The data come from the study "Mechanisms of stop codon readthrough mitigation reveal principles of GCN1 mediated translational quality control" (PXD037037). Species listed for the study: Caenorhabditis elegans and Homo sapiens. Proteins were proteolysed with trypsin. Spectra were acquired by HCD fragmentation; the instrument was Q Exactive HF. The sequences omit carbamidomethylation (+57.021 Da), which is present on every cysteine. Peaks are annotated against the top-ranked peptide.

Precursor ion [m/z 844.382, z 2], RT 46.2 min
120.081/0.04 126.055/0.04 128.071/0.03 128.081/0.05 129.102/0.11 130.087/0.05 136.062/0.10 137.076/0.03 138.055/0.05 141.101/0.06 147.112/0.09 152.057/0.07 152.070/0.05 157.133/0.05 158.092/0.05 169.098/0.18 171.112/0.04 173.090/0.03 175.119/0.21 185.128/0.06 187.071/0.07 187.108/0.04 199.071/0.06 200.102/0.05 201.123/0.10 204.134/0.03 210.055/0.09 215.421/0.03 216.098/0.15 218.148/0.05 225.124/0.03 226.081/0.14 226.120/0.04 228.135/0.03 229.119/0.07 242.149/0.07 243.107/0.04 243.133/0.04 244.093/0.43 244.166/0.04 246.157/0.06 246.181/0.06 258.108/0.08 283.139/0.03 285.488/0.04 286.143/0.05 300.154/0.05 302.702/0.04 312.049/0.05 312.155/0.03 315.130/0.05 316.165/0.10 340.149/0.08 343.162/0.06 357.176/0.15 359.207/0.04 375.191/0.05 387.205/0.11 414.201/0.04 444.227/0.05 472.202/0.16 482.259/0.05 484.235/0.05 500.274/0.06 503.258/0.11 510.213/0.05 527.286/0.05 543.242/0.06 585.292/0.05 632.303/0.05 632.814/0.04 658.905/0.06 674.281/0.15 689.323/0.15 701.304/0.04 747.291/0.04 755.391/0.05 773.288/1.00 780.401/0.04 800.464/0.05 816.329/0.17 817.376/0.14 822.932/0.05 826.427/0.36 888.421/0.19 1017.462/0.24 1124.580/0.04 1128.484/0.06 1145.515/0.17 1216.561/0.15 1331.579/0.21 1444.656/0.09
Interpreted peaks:
mz,ion
158.092,y1-NH3
175.119,y1
216.098,a2
226.081,b2-H2O
244.093,b2
246.157,y2
258.108,GEA internal
300.154,LDA internal
315.130,DAQ internal
340.149,b3-NH3
357.176,b3
414.201,y4-H2O
472.202,b4
503.258,y5
543.242,b5
632.303,y6
689.323,y7
817.376,y8
888.421,y9
1017.462,y10
1128.484,y11-NH3
1145.515,y11
1216.561,y12
1331.579,y13
1444.656,y14
Peptide: NELDAQEAQGEAGEAR - very high, 99%
Formula: C66H106N22O30; Intensity explained: 39%; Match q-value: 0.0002; Neutral mass: 1686.749 Da; Residues whose order the peaks leave open: N1-E2, A12-E14